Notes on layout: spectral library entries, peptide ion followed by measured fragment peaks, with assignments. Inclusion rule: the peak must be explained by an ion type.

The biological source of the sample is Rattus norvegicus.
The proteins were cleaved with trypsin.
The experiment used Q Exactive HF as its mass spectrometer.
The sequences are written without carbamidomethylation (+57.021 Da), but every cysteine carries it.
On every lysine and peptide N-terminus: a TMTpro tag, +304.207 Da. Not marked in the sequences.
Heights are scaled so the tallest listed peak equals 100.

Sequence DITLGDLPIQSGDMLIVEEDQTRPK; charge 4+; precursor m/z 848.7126
183.149 | 21 = int LP-CO
211.144 | 9 = int LP
260.087 | 3 = int SGD
286.140 | 5 = int LGD
305.214 | 3 = tag ion
339.203 | 14 = int PIQ
388.146 | 3 = int QSGD
420.241 | 9 = b1
451.320 | 5 = y1
533.325 | 9 = b2
548.373 | 11 = y2
598.282 | 6 = int PIQSGD
616.362 | 13 = b3-H2O
634.373 | 23 = b3
729.446 | 6 = b4-H2O
747.457 | 12 = b4
804.477 | 6 = b5
901.494 | 3 = b6-H2O
919.505 | 100 = b6
933.579 | 13 = y5
1004.595 | 5 = a7
1032.590 | 62 = b7
1048.608 | 8 = y6
1129.641 | 4 = b8
1177.650 | 8 = y7
1242.726 | 5 = b9
1306.693 | 26 = y8
1405.760 | 51 = y9
1518.844 | 43 = y10
1631.930 | 23 = y11
1762.968 | 16 = y12
1877.994 | 7 = y13
1935.015 | 23 = y14
2004.034 | 4 = y15-H2O
2022.048 | 38 = y15
2132.094 | 6 = y16-H2O
2133.086 | 20 = y16-NH3
2150.108 | 17 = y16
2263.191 | 6 = y17
2343.224 | 5 = y18-NH3
2360.244 | 19 = y18
Confidence in the match: almost certain, 99%

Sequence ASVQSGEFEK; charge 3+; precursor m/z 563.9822
120.081 | 74 = immonium F
145.061 | 9 = int SG
187.071 | 12 = int GE
249.123 | 12 = int EF-CO
256.093 | 3 = int SGE-H2O
274.103 | 10 = int SGE
277.118 | 8 = int EF
305.214 | 14 = tag ion
348.256 | 4 = a1
376.251 | 19 = b1
435.289 | 3 = a2
445.273 | 17 = b2-H2O
451.320 | 93 = y1
463.283 | 60 = b2
534.357 | 19 = a3
544.341 | 19 = b3-H2O
562.352 | 100 = b3
580.362 | 61 = y2
662.417 | 6 = a4
690.410 | 51 = b4
727.431 | 45 = y3
759.432 | 13 = b5-H2O
777.442 | 14 = b5
816.454 | 9 = b6-H2O
817.440 | 4 = b6-NH3
834.463 | 16 = b6
856.473 | 5 = y4
913.495 | 5 = y5
935.511 | 9 = a7
946.482 | 3 = b7-NH3
963.506 | 30 = b7
1000.527 | 8 = y6
Confidence in the match: almost certain, 99%